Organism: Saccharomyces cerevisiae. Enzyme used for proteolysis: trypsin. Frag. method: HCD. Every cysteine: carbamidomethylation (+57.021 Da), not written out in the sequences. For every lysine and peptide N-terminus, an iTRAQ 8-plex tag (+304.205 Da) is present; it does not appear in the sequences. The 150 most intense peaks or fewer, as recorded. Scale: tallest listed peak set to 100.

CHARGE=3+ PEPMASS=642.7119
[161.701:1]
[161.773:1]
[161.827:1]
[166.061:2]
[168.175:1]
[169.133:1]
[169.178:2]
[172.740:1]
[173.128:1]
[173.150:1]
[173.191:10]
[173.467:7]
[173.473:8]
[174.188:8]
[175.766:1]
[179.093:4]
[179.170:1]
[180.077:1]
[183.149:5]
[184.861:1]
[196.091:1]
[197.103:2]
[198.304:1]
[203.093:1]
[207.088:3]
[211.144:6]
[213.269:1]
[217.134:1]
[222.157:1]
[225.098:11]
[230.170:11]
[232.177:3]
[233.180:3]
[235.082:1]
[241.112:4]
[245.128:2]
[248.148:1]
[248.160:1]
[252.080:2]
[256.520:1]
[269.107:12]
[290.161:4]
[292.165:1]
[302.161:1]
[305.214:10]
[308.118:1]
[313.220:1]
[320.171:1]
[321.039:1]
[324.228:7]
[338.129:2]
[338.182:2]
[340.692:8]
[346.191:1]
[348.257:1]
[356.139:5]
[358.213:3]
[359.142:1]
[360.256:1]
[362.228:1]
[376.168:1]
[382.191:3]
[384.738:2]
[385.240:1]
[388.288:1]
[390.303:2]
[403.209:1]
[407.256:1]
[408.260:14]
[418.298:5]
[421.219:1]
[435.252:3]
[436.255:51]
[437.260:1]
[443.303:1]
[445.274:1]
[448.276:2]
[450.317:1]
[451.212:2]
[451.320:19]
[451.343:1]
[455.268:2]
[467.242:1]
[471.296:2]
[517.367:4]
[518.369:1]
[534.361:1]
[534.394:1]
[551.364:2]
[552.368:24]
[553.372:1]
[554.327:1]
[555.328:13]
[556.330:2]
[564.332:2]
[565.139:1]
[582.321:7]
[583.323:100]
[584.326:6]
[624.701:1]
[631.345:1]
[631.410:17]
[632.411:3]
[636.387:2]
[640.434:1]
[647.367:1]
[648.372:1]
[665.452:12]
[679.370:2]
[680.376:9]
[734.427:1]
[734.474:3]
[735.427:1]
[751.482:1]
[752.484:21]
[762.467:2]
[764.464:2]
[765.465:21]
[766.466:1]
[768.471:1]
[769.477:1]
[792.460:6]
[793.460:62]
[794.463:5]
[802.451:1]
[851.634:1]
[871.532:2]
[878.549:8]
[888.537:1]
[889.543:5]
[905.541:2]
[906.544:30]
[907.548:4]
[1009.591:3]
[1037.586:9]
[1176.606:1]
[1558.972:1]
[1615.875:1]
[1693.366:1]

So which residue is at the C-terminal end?
Lysine, symbol K.

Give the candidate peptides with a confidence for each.
MFPLLMHSLTK (0.99)

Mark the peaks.
| m/z | ion |
|---|---|
| 183.149 | internal PL-CO |
| 197.103 | internal HS-CO |
| 207.088 | internal HS-H2O |
| 211.144 | internal PL |
| 217.134 | internal FP-CO |
| 225.098 | internal HS |
| 241.112 | internal MH-CO |
| 245.128 | internal FP |
| 269.107 | internal MH |
| 305.214 | intact tag |
| 320.171 | internal HSL-H2O |
| 324.228 | y3-H2O++ |
| 338.129 | internal MHS-H2O |
| 338.182 | internal HSL |
| 356.139 | internal MHS |
| 358.213 | internal FPL |
| 382.191 | internal LMH |
| 408.260 | a1 |
| 436.255 | b1 |
| 437.260 | b1 isotope |
| 445.274 | y5++ |
| 451.320 | y1 |
| 455.268 | internal PLLM |
| 471.296 | internal FPLL |
| 534.361 | y2-H2O |
| 552.368 | y2 |
| 553.372 | y2 isotope |
| 555.328 | a2 |
| 556.330 | a2 isotope |
| 583.323 | b2 |
| 584.326 | b2 isotope |
| 631.345 | b8++ |
| 665.452 | y3 |
| 679.370 | internal PLLMHS |
| 680.376 | b3 |
| 734.474 | y4-H2O |
| 752.484 | y4 |
| 765.465 | a4 |
| 766.466 | a4 isotope |
| 793.460 | b4 |
| 794.463 | b4 isotope |
| 871.532 | y5-H2O |
| 878.549 | a5 |
| 888.537 | b5-H2O |
| 889.543 | y5 |
| 906.544 | b5 |
| 907.548 | b5 isotope |
| 1009.591 | a6 |
| 1037.586 | b6 |

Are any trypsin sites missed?
It has none.